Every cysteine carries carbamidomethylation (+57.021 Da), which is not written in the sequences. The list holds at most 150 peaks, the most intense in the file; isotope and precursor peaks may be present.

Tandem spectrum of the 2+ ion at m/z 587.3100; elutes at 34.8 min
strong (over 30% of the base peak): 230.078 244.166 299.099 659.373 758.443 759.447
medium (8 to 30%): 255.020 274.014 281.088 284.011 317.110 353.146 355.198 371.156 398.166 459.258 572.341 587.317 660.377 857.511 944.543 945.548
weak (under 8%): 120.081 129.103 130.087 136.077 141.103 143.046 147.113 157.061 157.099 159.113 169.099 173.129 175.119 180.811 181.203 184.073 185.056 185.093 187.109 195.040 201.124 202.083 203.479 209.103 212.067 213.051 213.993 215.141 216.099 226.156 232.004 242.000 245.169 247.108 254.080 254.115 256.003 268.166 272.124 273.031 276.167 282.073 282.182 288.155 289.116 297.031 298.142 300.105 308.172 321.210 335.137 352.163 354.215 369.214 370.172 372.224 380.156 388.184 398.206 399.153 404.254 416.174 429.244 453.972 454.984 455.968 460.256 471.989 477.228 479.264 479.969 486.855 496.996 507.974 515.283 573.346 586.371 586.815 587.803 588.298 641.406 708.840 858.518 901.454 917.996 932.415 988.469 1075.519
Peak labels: {"129.103": "y1-H2O", "130.087": "y1-NH3", "147.113": "y1", "159.113": "int. SV-CO", "169.099": "int. SV-H2O", "173.129": "int. SL-CO", "187.109": "int. SV", "201.124": "int. SL", "202.083": "a2", "212.067": "b2-H2O", "213.051": "b2-NH3", "216.099": "int. SQ", "226.156": "y2-H2O", "230.078": "b2", "244.166": "y2", "245.169": "y2 isotope", "288.155": "int. SLS", "289.116": "a3", "299.099": "b3-H2O", "300.105": "b3-H2O isotope", "317.110": "b3", "354.215": "y3-H2O", "355.198": "y3-NH3", "372.224": "y3", "388.184": "a4", "398.166": "b4-H2O", "399.153": "b4-NH3", "416.174": "b4", "459.258": "y4", "572.341": "y5", "573.346": "y5 isotope", "659.373": "y6", "660.377": "y6 isotope", "758.443": "y7", "759.447": "y7 isotope", "857.511": "y8", "858.518": "y8 isotope", "944.543": "y9", "945.548": "y9 isotope"}
Match: DNSVVSLSQPK [99%]
Mods: none | Elemental formula: C49H84N14O19 | Monoisotopic mass: 1172.6037 Da | Precursor error: +1.5 ppm | Intensity explained: 71% | Backbone bonds with an ion: 9 of 10 | From protein: Transitional endoplasmic reticulum ATPase (VCP, P55072) | Location: 35-45 | Precursor neutral mass: 1172.605 Da | Order not fixed by the main ion series: D1-N2

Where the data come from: Origin (species): Homo sapiens. Fragmentation method: HCD.